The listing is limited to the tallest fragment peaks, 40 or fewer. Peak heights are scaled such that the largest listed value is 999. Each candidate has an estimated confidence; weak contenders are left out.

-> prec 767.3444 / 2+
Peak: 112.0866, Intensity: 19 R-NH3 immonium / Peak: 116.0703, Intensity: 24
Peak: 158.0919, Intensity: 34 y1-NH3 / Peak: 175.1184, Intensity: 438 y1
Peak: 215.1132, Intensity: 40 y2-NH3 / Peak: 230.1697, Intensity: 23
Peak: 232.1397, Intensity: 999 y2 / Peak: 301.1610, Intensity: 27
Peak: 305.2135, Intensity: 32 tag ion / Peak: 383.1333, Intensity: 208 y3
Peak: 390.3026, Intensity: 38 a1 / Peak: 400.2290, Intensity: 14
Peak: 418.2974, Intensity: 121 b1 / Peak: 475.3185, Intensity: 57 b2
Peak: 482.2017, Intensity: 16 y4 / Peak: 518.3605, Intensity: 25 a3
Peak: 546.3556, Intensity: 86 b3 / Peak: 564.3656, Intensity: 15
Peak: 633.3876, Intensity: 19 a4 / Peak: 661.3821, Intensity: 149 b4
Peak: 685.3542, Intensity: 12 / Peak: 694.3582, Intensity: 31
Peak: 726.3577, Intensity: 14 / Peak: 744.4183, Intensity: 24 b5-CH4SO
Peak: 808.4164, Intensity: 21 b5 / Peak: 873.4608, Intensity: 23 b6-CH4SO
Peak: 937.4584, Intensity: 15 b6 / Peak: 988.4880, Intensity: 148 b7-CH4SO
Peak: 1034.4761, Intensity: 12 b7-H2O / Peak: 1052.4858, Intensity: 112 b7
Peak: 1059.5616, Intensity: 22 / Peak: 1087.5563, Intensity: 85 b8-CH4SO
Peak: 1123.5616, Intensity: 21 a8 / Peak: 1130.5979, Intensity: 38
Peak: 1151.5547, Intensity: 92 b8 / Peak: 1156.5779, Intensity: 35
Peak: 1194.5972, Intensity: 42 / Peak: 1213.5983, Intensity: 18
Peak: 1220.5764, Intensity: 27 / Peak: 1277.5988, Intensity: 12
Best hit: (tmtpro)-LGADM(ox)EDVC(triox)GR
Probability: 0.90
Theoretical neutral mass: 1532.6771 Da
Precursor mass error: -1.9 ppm
Cleavages seen: 10 of 10
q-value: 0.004
Protein match: Apolipoprotein E (APOE, P02649)
Organism: Homo sapiens
Observed mass: 1532.674 Da

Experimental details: Sample from Homo sapiens. Cleavage enzyme: trypsin. The fragmentation method was HCD, and the measurements were made on Orbitrap Exploris 480.